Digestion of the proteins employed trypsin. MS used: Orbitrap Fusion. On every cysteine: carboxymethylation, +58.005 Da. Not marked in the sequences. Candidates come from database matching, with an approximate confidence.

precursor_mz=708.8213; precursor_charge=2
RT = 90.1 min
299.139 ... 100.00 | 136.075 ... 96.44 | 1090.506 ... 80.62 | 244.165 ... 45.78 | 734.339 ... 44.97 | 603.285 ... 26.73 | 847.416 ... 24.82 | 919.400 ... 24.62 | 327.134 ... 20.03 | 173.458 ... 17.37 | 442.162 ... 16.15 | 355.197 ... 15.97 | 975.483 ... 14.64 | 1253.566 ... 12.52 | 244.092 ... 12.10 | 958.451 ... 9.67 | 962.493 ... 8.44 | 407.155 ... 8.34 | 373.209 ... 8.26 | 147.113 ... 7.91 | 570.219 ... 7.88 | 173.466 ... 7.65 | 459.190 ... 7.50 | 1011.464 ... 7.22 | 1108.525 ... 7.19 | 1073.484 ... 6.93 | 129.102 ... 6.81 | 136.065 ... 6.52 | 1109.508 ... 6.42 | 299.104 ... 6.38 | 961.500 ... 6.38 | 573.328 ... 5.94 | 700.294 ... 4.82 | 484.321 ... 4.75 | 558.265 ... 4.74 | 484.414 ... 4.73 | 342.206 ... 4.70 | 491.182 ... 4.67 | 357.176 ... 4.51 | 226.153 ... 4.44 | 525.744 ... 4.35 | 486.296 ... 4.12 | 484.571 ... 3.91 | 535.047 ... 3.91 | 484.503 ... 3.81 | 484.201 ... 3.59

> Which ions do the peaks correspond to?
147.113 (y(1)), 244.165 (y(2)), 373.209 (y(3)), 486.296 (y(4)), 573.328 (y(5)), 734.339 (y(6)), 847.416 (y(7)), 975.483 (y(8)), 1090.506 (y(9)), 1253.566 (y(10)), 327.134 (b(2)), 442.162 (b(3)), 570.219 (b(4)), 129.102 (y(1)-H2O), 226.153 (y(2)-H2O), 355.197 (y(3)-H2O), 958.451 (y(8)-NH3), 1073.484 (y(9)-NH3), 299.139 (a(2)), 244.092 (internal-DQ), 357.176 (internal-DQI), 407.155 (internal-YDQ), 491.182 (internal-CSIE), 136.075 (imm(Y))

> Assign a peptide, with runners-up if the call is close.
YYDQICSIEPK
Estimated probability: 99%

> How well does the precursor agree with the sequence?
Calculated m/z: 708.8212; error: +0.1 ppm.

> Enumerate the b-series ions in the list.
b2, b3 and b4.

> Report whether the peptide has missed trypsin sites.
No.

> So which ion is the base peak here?
mz=299.139; ion=a(2); description=the first 2 residues (YY), charge 1+, minus CO